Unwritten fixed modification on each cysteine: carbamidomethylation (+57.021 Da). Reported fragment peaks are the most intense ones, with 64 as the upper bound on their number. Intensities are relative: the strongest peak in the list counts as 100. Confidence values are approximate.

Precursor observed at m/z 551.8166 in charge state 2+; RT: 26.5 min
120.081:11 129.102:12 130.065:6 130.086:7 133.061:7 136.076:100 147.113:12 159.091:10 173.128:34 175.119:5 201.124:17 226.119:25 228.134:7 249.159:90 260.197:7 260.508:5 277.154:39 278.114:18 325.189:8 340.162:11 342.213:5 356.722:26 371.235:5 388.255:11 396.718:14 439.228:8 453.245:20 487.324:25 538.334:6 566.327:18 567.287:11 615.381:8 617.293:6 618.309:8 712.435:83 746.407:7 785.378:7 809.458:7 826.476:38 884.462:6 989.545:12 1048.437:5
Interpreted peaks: 147.113 y1 | 260.197 y2 | 388.255 y3 | 487.324 y4 | 615.381 y5 | 712.435 y6 | 356.722 y6²⁺ | 826.476 y7 | 989.545 y8 | 277.154 b2 | 129.102 y1-H2O | 130.086 y1-NH3 | 809.458 y7-NH3 | 249.159 a2 | 226.119 internal-PQ | 228.134 internal-QV | 278.114 internal-YN | 325.189 internal-PQV | 340.162 internal-NPQ | 439.228 internal-NPQV | 453.245 internal-PQVQ | 566.327 internal-PQVQI | 136.076 imm. Y
Interpretation: IYNPQVQIK (confidence 99%)
Chemical formula: C51H83N13O14
Monoisotopic mass: 1101.6182 Da
Cleavages seen: 8 of 8
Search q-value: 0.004
Protein: inorganic diphosphatase (OLEA9_A056942, A0A8S0Q9Q3)
Protein positions: 51-59
Organism: Olea europaea
Precursor neutral mass: 1101.619 Da
Termini: one end was not made by the enzyme
Order taken from the database: none

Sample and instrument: The sample is from Olea europaea subsp. europaea. The peptides come from proteins digested with trypsin. Note that the instrument was Orbitrap Exploris 240.